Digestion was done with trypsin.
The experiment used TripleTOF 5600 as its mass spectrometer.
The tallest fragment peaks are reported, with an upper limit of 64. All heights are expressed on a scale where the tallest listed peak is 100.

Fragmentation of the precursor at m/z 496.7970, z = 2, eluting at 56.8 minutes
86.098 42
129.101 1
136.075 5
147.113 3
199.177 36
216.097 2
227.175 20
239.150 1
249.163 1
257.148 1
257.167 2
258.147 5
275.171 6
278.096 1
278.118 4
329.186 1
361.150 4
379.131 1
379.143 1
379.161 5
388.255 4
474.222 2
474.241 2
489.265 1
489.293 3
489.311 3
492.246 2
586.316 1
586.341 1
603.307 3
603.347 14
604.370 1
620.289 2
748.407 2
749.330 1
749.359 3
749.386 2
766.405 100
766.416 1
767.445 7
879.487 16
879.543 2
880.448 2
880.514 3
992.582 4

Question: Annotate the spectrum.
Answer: 147.113 (y1 +K); 275.171 (y2 +Q); 388.255 (y3 +L); 603.347 (y5 +NT); 766.405 (y6 +Y); 879.487 (y7 +L); 227.175 (b2 +LL); 129.101 (y1-H2O); 258.147 (y2-NH3); 586.316 (y5-NH3); 749.386 (y6-NH3); 992.582 (precursor); 216.097 (int. NT); 278.118 (int. YN); 329.186 (int. NTL); 361.150 (int. YNT-H2O); 379.161 (int. YNT); 492.246 (int. LYNT); 86.098 (L/I immonium); 136.075 (Y immonium)

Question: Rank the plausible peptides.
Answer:
1. LLYNTLQK | confident

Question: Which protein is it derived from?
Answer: Monooxygenase (Lreu_0566, A5VJ10, Limosilactobacillus reuteri), residues 86 to 93.

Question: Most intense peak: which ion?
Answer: m/z 766.405, ion y6, the last 6 residues (YNTLQK), charge 1+.

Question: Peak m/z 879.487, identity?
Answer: The annotation at m/z 879.487 is y7, which stands for the last 7 residues (LYNTLQK), charge 1+.